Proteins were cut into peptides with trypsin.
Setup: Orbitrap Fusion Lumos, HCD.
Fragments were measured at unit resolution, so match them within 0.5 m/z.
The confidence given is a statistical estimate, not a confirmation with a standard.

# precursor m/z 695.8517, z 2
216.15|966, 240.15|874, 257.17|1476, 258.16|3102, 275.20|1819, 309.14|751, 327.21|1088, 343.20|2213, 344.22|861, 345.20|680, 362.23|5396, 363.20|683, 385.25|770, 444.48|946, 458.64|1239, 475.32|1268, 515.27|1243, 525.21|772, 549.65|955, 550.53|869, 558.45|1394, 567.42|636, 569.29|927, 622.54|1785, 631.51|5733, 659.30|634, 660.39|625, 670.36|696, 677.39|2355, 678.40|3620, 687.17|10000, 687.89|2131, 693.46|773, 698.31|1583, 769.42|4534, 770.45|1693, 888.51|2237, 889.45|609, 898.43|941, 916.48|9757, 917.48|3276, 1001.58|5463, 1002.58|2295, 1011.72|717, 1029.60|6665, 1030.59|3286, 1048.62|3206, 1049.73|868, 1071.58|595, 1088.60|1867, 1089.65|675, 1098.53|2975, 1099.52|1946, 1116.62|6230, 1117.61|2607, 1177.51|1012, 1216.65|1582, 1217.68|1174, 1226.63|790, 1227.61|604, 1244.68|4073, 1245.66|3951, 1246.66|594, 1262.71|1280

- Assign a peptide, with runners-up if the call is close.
    EGRPEEAFLSQK | 99%

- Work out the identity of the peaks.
  257.17 is y2-H2O, 258.16 is y2-NH3, 275.20 is y2, 343.20 is b3, 362.23 is y3, 363.20 is y3 isotope, 385.25 is b7 2+, 475.32 is y4, 515.27 is b9 2+, 569.29 is b5, 622.54 is y5 or y11-H2O 2+, 631.51 is y11 2+, 670.36 is a6, 687.17 is precursor-H2O 2+, 693.46 is y6, 698.31 is b6, 769.42 is b7, 770.45 is b7 isotope, 888.51 is a8, 898.43 is b8-H2O, 916.48 is b8, 917.48 is b8 isotope, 1029.60 is b9, 1030.59 is b9 isotope, 1048.62 is y9, 1049.73 is y9 isotope, 1088.60 is a10, 1098.53 is b10-H2O, 1099.52 is b10-H2O isotope, 1116.62 is b10, 1117.61 is b10 isotope, 1216.65 is a11, 1226.63 is b11-H2O, 1244.68 is b11, 1245.66 is b11 isotope

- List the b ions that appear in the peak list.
  b3, b5, b6, b7, b8, b9, b10 and b11.

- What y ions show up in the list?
  y2, y3, y4, y6, y9 and y11.

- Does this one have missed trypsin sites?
  Missed sites: 0.